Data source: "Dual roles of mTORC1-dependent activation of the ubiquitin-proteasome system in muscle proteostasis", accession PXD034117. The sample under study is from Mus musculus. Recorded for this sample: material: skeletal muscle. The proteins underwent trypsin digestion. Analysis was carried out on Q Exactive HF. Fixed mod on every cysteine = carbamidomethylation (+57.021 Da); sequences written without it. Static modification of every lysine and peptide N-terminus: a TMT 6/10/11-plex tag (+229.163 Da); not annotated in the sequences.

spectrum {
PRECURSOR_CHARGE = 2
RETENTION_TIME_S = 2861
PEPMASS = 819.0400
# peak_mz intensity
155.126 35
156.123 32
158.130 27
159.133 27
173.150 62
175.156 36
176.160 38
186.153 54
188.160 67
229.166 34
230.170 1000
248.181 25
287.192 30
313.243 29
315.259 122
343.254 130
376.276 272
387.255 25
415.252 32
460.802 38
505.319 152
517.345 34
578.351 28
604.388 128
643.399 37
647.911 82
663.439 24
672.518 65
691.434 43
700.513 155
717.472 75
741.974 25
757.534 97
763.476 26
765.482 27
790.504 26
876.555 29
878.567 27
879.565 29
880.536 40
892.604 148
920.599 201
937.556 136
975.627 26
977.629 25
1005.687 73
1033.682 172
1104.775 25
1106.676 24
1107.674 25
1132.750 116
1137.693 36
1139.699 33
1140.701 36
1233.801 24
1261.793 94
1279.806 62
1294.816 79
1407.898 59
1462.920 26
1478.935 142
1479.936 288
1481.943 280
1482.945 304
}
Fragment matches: 376.276 = y1 +K, 505.319 = y2 +E, 604.388 = y3 +V, 717.472 = y4 +I, 880.536 = y5 +Y, 937.556 = y6 +G, 1294.816 = y7 +K, 647.911 = y7 2+, 343.254 = b1 +I, 700.513 = b2 +K, 757.534 = b3 +G, 920.599 = b4 +Y, 460.802 = b4 2+, 1033.682 = b5 +I, 517.345 = b5 2+, 1132.750 = b6 +V, 1261.793 = b7 +E, 315.259 = a1, 672.518 = a2, 892.604 = a4, 1005.687 = a5, 1233.801 = a7, 578.351 = internal KGY, 691.434 = internal KGYI, 230.170 = cleaved tag
Hits:
1) IKGYIVEK, probability 99%
Formula: C69[13C]12H136N13[15N]3O18
Mass error: +7.5 ppm
Intensity explained: 61%
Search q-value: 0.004
Species: Mus musculus
Observed mass: 1636.065 Da
Residues whose order the peaks leave open: none